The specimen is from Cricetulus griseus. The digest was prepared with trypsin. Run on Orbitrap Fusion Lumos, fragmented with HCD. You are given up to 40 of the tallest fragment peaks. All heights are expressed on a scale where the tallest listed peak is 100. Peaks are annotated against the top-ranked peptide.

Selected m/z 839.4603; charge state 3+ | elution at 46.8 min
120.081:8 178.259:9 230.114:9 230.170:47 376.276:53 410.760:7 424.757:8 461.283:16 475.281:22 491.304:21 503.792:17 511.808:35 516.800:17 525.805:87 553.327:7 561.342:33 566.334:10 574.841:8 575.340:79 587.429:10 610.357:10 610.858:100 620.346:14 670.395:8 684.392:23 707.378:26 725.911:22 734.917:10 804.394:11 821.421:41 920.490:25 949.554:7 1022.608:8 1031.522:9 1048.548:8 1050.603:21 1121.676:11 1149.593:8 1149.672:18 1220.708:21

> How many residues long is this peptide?
The peptide is 16 residues long.

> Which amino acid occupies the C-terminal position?
Lysine, K.

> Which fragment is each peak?
376.276 y1 | 491.304 y2 | 620.346 y3 | 707.378 y4 | 821.421 y5 | 920.490 y6 | 1048.548 y7 | 1149.593 y8 | 587.429 b1 | 424.757 b3++ | 949.554 b4 | 475.281 b4++ | 1050.603 b5 | 525.805 b5++ | 1149.672 b6 | 575.340 b6++ | 1220.708 b7 | 610.858 b7++ | 684.392 b8++ | 734.917 b9++ | 804.394 y5-NH3 | 1031.522 y7-NH3 | 516.800 b5-H2O++ | 566.334 b6-H2O++ | 725.911 b9-H2O++ | 1022.608 a5 | 1121.676 a6 | 230.114 TQ internal | 120.081 Imm-F | 230.170 intact tag

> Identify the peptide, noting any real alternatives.
[+229.1629]-K[+229.1629]TC[+57.0215]TTVAFTQVNSEDK[+229.1629] 0.99

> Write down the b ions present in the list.
b1, b3, b4, b5, b6, b7, b8 and b9.